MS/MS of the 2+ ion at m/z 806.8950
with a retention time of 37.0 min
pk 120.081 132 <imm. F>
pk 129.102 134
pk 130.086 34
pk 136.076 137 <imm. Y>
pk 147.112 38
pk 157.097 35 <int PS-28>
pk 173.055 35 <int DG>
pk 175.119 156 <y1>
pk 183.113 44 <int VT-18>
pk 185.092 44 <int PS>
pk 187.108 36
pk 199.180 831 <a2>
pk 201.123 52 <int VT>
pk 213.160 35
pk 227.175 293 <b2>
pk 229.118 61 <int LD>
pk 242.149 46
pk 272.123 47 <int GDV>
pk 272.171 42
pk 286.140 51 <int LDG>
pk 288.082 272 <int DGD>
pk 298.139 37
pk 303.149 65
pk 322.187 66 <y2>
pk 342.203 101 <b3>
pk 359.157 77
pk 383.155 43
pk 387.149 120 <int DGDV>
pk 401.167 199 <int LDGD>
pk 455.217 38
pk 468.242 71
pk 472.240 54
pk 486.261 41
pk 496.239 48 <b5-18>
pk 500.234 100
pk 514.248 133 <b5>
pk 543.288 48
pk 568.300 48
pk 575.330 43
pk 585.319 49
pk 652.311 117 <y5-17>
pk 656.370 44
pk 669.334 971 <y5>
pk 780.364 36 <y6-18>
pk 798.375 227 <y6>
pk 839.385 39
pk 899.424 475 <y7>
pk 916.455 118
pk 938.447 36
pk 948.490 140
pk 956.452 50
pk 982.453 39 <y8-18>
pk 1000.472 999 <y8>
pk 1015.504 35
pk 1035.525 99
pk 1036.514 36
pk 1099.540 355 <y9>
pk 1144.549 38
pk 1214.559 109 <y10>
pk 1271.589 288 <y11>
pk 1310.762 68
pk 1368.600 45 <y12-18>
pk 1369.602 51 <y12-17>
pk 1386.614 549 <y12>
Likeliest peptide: LLDGDVTTEPSYFR
Probability correct: 0.99
Modifications: none
Formula: C72H109N17O25
Backbone bonds with an ion: 10 of 13
Neutral mass: 1611.775 Da

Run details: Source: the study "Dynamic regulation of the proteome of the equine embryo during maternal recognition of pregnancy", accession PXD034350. Sample from Equus caballus. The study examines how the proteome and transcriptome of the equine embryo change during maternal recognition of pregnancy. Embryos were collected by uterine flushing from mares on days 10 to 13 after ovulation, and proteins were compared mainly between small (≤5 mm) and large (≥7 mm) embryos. Embryo samples concentrated on 10K Amicon filters, short SDS-PAGE, in-gel reduction, alkylation, LysC and trypsin digestion; nano-LC on a 50 cm C18 EasySpray column coupled to a Q Exactive HF-X, data-dependent acquisition, MaxQuant analysis. Sample details: material: embryo (conceptus). Peptides were generated by digestion with trypsin. Precursors were fragmented using HCD.